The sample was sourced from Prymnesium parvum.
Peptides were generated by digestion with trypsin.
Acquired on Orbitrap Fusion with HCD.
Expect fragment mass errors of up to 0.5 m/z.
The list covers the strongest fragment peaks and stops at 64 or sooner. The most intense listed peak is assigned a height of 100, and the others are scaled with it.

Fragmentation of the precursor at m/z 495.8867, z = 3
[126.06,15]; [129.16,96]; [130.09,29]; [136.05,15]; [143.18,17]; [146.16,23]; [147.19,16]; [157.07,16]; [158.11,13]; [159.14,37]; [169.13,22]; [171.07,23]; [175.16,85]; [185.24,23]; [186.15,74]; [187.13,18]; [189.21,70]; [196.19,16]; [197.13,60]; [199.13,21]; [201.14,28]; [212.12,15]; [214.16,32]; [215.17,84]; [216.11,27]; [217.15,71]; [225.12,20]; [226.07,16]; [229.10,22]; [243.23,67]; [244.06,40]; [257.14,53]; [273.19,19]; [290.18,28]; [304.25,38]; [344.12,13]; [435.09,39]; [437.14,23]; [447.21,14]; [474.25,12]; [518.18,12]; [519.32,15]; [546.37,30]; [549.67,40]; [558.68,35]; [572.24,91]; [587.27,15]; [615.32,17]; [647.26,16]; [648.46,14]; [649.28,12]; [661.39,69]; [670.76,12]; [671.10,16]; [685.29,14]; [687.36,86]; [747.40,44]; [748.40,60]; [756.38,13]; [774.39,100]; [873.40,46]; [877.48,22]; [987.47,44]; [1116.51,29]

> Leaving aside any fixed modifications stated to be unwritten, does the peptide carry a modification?
No reportable modification.

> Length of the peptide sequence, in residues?
12 residues in total.

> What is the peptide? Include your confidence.
AGQIENWDHMER, 0.99

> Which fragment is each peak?
129.16 (b2); 572.24 (y4); 687.36 (y5); 175.16 (y1); 257.14 (b3); 873.40 (y6); 987.47 (y7); 304.25 (y2); 159.14 (W immonium); 558.68 (y8(2+)); 1116.51 (y8); 437.14 (y6(2+)); 229.10 (a3); 615.32 (y9(2+)); 647.26 (b11-H2O(2+)); 157.07 (y1-H2O)

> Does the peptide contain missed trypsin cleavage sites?
The peptide contains none.